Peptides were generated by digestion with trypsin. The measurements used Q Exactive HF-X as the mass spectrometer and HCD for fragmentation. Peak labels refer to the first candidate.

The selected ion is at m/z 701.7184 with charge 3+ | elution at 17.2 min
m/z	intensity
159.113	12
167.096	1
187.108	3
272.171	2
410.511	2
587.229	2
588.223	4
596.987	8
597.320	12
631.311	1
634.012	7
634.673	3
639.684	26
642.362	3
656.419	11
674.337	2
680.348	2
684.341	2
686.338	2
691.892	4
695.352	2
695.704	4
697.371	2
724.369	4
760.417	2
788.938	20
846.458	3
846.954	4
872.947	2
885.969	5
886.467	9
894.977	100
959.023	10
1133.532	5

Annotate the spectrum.
272.171	y2
656.419	y5
642.362	y11^2
691.892	y12^2
788.938	y14^2
894.977	y16^2
596.987	y16^3
959.023	y17^2
639.684	y17^3
187.108	b2
724.369	b14^2
885.969	y16-H2O^2
886.467	y16-NH3^2
159.113	a2
597.320	y16^3 13C

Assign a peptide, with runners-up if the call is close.
SVKPDGHVSRTPADQKKPR, 0.99